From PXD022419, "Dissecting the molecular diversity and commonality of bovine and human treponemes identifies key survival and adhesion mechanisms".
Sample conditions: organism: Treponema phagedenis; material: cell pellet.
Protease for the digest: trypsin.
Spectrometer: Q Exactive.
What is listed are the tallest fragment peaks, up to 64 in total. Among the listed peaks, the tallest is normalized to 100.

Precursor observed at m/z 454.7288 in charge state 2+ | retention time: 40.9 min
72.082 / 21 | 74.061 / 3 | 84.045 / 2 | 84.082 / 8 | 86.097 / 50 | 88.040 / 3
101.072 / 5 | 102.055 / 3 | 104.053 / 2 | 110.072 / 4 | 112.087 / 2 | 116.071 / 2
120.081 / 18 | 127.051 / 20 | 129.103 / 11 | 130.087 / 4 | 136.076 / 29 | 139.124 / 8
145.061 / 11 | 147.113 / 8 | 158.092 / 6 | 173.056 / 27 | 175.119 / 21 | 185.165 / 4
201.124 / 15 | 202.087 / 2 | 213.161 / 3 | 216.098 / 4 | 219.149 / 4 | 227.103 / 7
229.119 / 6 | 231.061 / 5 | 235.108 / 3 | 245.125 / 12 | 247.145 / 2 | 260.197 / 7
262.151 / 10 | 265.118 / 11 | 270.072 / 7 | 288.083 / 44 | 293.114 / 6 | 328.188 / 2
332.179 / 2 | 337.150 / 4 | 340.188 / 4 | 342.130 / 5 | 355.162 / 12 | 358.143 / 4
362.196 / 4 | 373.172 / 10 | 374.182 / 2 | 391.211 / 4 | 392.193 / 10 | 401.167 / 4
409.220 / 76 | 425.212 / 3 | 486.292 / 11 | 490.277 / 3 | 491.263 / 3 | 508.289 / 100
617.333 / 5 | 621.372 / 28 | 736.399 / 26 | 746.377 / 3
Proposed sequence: GDDLVFSR, 0.99
PTMs: none | Cleavages seen: 6 of 7 | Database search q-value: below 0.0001 | From protein: Galactokinase (galK, A0A0B7GWT2) | Observed mass: 907.443 Da
Fragment matches: V immonium = 72.082 | L/I immonium = 86.097 | D immonium = 88.040 | R-NH3 immonium = 112.087 | F immonium = 120.081 | a2 = 145.061 | y1-NH3 = 158.092 | b2 = 173.056 | y1 = 175.119 | int LV-CO = 185.165 | int DL-CO = 201.124 | int LV = 213.161 | int VF-CO = 219.149 | int DL = 229.119 | int DD = 231.061 | int FS = 235.108 | y2-NH3 = 245.125 | int VF = 247.145 | y2 = 262.151 | b3-H2O = 270.072 | b3 = 288.083 | int DLV = 328.188 | a4 = 373.172 | y3-H2O = 391.211 | y3-NH3 = 392.193 | b4 = 401.167 | y3 = 409.220 | y4-H2O = 490.277 | y4-NH3 = 491.263 | y4 = 508.289 | y5 = 621.372 | y6 = 736.399